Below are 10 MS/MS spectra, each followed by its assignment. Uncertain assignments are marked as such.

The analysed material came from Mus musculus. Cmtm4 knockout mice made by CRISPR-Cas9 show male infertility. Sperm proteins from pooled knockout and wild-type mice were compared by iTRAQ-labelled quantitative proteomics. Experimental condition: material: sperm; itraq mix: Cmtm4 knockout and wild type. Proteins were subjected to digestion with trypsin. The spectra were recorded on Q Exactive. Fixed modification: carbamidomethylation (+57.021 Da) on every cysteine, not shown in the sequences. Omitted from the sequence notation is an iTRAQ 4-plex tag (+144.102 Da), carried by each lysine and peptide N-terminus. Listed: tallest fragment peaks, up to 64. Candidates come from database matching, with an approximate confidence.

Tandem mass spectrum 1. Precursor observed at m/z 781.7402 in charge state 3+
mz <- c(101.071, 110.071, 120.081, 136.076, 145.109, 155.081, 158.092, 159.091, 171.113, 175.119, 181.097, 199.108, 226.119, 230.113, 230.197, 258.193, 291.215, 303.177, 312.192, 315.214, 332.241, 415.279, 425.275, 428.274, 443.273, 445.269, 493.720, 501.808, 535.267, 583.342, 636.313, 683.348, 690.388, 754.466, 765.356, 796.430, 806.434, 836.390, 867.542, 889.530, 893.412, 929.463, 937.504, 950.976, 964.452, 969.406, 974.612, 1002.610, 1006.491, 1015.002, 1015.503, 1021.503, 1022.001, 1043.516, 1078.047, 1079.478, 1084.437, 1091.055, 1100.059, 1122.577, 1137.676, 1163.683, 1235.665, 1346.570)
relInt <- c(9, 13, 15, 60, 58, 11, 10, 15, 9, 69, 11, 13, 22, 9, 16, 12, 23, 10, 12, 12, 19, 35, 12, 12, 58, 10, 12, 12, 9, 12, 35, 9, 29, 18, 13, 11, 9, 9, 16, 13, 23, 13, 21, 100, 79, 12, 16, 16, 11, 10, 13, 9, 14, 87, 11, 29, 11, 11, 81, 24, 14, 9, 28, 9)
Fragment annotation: nothing assigned
Rank 1: not identified
Precursor neutral mass: 2342.199 Da

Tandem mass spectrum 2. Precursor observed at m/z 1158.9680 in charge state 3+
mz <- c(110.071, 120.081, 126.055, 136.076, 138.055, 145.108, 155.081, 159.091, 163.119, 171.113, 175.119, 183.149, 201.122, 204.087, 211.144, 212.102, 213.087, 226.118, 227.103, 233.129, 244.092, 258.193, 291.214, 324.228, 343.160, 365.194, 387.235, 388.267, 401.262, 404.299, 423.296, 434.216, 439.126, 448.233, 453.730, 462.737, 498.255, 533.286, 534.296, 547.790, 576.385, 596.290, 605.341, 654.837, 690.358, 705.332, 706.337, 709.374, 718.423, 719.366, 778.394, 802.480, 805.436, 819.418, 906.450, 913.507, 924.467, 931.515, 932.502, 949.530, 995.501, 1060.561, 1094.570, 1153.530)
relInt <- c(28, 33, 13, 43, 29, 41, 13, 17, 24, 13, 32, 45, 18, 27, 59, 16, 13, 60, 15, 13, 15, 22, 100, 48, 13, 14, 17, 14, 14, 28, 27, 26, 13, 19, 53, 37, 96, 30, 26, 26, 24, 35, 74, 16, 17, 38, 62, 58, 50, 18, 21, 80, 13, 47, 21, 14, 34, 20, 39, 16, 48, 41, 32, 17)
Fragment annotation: {"Imm-H": 110.07, "cleaved tag": 145.11, "int. DAG": 244.09, "y1": 291.21, "int. PLL": 324.23, "int. VDAG": 343.16, "y2": 404.30, "int. VPLL": 423.30, "b7-18^2": 453.73, "b7^2": 462.74, "b8^2": 498.26, "b9^2": 547.79, "y4": 576.39, "b4": 596.29, "b11^2": 654.84, "b12^2": 690.36, "b5": 709.37, "b6-18": 778.39, "y6": 802.48, "b7-18": 906.45, "y7-18": 913.51, "b7": 924.47, "y7": 931.52, "b8": 995.50, "b9": 1094.57}
Rank 1: HNAELSQAVVDAGAVPLLVLCIQEPETALK with an M+1 precursor (prob. 65%) or HNAELSQAVVDAGAVPLLVLCIQ[+0.9840]EPETALK (prob. 25%)
A deamidated peptide is hard to tell from a heavier isotope of the unmodified one.
Precursor neutral mass: 3473.882 Da (M+1 peak)

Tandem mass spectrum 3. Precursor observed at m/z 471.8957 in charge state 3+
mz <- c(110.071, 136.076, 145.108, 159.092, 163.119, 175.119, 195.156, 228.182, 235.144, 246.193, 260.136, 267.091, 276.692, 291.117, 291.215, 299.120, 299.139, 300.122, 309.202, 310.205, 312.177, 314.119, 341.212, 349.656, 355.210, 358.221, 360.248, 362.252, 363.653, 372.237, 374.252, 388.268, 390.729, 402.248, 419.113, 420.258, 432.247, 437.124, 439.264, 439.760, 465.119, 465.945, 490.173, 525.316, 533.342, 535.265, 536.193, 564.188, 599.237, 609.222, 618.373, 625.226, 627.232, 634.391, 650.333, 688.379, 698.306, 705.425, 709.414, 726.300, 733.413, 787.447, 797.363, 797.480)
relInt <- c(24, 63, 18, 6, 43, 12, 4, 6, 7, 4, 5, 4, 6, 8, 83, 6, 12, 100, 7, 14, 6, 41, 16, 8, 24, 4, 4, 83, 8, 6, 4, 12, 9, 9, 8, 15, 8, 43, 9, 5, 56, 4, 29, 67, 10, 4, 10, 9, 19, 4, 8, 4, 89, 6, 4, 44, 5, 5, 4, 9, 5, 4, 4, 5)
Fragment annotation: nothing assigned
Rank 1: unidentified
Precursor neutral mass: 1412.665 Da

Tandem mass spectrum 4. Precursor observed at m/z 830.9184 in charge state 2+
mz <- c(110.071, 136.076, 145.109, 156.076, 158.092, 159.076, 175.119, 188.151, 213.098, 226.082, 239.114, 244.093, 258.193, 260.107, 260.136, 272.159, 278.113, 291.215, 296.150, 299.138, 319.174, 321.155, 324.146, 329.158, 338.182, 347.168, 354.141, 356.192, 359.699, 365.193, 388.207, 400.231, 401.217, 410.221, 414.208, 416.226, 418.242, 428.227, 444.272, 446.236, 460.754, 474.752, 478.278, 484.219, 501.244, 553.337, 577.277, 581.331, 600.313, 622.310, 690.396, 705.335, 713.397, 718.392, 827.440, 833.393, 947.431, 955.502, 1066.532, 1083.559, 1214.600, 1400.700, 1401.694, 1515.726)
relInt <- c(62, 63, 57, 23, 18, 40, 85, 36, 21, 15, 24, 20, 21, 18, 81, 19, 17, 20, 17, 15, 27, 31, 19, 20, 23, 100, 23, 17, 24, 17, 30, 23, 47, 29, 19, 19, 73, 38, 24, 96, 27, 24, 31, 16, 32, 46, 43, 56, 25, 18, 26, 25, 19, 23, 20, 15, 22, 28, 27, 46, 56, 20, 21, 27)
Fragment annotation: {"Imm-Y": 136.08, "cleaved tag": 145.11, "y1-17": 158.09, "y1": 175.12, "int. MQ": 260.11, "b1": 260.14, "a2": 319.17, "y2-17": 321.16, "b2-18": 329.16, "y2": 338.18, "b2": 347.17, "int. QNL": 356.19, "a3": 418.24, "b3-18": 428.23, "b3": 446.24, "y3-17": 484.22, "y3": 501.24, "b4": 577.28, "y4": 600.31, "b5": 705.34, "y5": 713.40, "y6": 827.44, "b6": 833.39, "b7": 947.43, "y7": 955.50, "y8-17": 1066.53, "y8": 1083.56, "y9": 1214.60, "y11": 1400.70, "y11 M+1": 1401.69}
Rank 1: DSVMQQNLVYYR with an M+1 precursor (prob. 99%)
Intensity explained: 56%
Precursor neutral mass: 1659.822 Da (M+1 peak)
Residues whose order the peaks leave open: none

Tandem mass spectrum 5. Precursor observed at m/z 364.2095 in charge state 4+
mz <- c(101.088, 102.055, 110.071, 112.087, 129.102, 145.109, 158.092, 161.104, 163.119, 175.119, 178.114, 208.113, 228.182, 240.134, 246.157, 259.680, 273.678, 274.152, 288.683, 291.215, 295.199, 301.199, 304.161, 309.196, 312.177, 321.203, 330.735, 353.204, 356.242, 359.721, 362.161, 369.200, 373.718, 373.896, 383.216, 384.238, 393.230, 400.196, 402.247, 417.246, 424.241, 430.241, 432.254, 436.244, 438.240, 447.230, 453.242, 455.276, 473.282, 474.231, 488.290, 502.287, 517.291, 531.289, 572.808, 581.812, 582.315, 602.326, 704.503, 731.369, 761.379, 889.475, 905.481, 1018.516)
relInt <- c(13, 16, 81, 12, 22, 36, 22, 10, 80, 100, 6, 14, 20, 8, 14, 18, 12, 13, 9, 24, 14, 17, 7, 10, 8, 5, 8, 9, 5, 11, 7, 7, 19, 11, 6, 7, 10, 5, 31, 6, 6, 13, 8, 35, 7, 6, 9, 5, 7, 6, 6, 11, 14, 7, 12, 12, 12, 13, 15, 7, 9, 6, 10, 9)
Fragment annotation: {"Imm-E": 102.06, "Imm-R-17": 112.09, "cleaved tag": 145.11, "y1-17": 158.09, "y1": 175.12, "a1": 246.16, "b2^2": 273.68, "b1": 274.15, "y3^2": 288.68, "y2": 304.16, "b3^2": 309.20, "y4^2": 353.20, "b4^2": 373.72, "y7^3": 393.23, "b5^2": 438.24, "y6^2": 453.24, "int. KAE-18": 455.28, "int. KAE": 473.28, "int. EEK": 531.29, "int. KAEE": 602.33, "y6": 905.48}
Rank 1: EKAEEKER with an M+3 precursor (prob. 90%)
Intensity explained: 36%
Precursor neutral mass: 1452.809 Da (M+3 peak)
Residues whose order the peaks leave open: none

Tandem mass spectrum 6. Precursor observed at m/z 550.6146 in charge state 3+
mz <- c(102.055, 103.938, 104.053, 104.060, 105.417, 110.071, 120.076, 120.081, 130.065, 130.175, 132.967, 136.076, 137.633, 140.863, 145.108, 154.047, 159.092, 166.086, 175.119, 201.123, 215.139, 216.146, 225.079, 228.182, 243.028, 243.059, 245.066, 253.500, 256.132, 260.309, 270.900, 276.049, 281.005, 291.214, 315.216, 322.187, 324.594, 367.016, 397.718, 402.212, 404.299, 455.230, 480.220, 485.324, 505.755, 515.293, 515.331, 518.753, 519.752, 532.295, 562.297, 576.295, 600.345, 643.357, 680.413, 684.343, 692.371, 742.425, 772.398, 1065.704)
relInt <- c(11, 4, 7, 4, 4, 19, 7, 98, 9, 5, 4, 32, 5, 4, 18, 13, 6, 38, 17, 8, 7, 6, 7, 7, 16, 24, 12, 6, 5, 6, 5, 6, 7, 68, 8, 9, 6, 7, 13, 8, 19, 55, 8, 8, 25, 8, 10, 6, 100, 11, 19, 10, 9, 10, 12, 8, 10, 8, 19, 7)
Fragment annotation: {"Imm-E": 102.06, "Imm-H": 110.07, "Imm-F": 120.08, "cleaved tag": 145.11, "y1": 166.09, "b1": 216.15, "b2": 315.22, "b7^2": 397.72, "b8^2": 455.23, "b4": 485.32, "b9^2": 519.75, "b10^2": 576.30, "b5": 600.35, "b12-18^2": 684.34}
Rank 1: AVIGDHGDEIFSVF (prob. 99%)
Intensity explained: 44%
Precursor neutral mass: 1648.822 Da
Residues whose order the peaks leave open: I3-G4, H6-G7, F11-V13

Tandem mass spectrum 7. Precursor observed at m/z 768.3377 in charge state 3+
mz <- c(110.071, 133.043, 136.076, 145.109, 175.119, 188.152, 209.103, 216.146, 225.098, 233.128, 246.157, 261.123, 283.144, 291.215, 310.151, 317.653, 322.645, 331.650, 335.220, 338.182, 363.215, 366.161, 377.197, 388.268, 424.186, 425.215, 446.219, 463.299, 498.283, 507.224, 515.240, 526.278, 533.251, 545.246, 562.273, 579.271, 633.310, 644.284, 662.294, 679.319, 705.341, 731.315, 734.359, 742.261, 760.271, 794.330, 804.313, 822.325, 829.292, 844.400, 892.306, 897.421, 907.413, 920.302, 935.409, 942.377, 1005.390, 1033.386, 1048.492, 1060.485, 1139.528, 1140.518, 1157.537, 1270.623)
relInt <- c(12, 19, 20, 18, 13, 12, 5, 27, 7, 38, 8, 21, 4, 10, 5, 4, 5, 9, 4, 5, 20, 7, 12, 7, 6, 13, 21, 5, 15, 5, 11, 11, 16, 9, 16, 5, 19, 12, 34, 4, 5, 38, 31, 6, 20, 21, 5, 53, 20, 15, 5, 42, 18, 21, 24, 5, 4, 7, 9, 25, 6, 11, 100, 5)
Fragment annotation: {"Imm-H": 110.07, "Imm-C(cam)": 133.04, "Imm-Y": 136.08, "cleaved tag": 145.11, "y1": 175.12, "int. AH": 209.10, "int. HS": 225.10, "int. PY-28": 233.13, "b1": 246.16, "int. PY": 261.12, "int. TAH": 310.15, "y2": 338.18, "b2": 377.20, "int. PYY": 424.19, "y3": 425.22, "b3-98": 446.22, "b4-98": 533.25, "y4-17": 545.25, "y4": 562.27, "y9^2": 579.27, "y5": 633.31, "b5-98": 662.29, "y6": 734.36, "b5-18": 742.26, "b5": 760.27, "b6-98": 822.33, "a6": 892.31, "y7": 897.42, "b6": 920.30, "b7-98": 935.41, "a7": 1005.39, "b7": 1033.39, "b8-98": 1048.49, "y8": 1060.49, "y9-18": 1139.53, "y9-17": 1140.52, "y9": 1157.54, "y10": 1270.62}
Rank 1: TMS[+79.9663]SECLLPYYTAHSYR (prob. 90%) or TMSS[+79.9663]ECLLPYYTAHSYR (prob. 5%)
Same sequence; the site is what is uncertain.
Intensity explained: 70%
Precursor neutral mass: 2301.991 Da
Residues whose order the peaks leave open: S3-E5

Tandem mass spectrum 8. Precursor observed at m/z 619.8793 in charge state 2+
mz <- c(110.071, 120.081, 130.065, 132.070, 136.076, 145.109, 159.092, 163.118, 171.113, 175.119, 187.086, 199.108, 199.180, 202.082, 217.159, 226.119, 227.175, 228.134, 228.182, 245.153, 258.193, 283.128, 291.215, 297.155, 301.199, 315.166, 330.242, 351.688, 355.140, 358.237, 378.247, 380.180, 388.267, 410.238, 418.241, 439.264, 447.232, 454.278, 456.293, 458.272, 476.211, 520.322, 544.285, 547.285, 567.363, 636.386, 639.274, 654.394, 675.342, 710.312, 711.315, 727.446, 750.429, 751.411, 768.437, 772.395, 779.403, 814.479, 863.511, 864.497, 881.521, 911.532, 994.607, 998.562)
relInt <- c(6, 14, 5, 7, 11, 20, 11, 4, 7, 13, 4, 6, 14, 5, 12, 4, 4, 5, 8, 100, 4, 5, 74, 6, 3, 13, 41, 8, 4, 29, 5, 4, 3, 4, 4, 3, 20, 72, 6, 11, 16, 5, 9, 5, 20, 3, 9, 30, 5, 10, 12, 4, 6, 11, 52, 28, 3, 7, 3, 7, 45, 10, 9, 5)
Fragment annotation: nothing assigned
Rank 1: unknown
Precursor neutral mass: 1237.744 Da

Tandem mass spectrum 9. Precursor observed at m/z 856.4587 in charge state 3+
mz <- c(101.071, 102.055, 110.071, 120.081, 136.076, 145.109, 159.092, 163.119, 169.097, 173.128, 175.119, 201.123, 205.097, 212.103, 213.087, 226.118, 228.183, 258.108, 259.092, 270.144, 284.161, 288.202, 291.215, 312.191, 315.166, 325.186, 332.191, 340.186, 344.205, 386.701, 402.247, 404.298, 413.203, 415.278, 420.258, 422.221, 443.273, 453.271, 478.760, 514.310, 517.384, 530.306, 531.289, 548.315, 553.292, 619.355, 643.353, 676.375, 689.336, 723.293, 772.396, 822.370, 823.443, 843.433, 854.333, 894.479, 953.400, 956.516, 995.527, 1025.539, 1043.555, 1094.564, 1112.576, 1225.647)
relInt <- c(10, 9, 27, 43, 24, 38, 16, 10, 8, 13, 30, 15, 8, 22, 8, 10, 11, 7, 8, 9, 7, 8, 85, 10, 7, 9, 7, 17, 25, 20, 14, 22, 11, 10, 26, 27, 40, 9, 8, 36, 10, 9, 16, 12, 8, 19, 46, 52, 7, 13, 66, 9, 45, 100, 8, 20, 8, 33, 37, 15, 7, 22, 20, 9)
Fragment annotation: {"Imm-Q": 101.07, "Imm-E": 102.06, "Imm-F": 120.08, "cleaved tag": 145.11, "int. LS-28": 173.13, "int. LS": 201.12, "int. FG": 205.10, "int. QE": 258.11, "int. EE": 259.09, "y1": 291.22, "b3": 344.21, "y2-18": 402.25, "a4": 415.28, "y2": 420.26, "b4": 443.27, "b5": 514.31, "y3-18": 530.31, "y3-17": 531.29, "y3": 548.32, "y4": 619.36, "b6": 643.35, "y5": 676.38, "b7": 772.40, "y6": 823.44, "b8": 843.43, "y7": 894.48, "b9": 956.52, "y8": 995.53, "b10-18": 1025.54, "b10": 1043.56, "b11-18": 1112.58, "b12-18": 1225.65}
Rank 1: AGAVAEEALSSIQTVTAFGAQEK with an M+1 precursor (prob. 99%)
Intensity explained: 68%
Precursor neutral mass: 2566.354 Da (M+1 peak)
Residues whose order the peaks leave open: A1-A3, S11-V15

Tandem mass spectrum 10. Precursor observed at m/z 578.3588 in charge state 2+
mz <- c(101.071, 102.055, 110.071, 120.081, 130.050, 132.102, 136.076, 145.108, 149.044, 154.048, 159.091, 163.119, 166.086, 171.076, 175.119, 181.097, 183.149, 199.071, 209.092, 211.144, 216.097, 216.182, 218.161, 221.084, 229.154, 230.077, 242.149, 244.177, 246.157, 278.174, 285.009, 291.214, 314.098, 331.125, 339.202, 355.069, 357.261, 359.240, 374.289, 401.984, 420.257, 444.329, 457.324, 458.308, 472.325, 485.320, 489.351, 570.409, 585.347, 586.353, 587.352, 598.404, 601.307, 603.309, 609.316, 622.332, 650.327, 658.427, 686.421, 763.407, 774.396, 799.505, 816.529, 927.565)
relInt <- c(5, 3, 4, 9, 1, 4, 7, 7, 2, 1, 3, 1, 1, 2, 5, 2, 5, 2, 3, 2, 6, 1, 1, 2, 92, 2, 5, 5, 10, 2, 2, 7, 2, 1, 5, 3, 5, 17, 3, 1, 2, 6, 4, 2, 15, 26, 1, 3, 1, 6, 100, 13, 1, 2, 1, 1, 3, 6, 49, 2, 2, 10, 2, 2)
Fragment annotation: {"Imm-Q": 101.07, "y1": 132.10, "cleaved tag": 145.11, "y2-18": 211.14, "a1": 218.16, "y2": 229.15, "int. LQ": 242.15, "b1": 246.16, "y3-18": 339.20, "b2": 359.24, "a3": 444.33, "b3": 472.33, "b4": 587.35, "a5": 658.43, "b5": 686.42, "b6": 799.51, "b7": 927.57}
Rank 1: TLIDVLQPL (prob. 99%)
Intensity explained: 67%
Precursor neutral mass: 1154.703 Da
Residues whose order the peaks leave open: none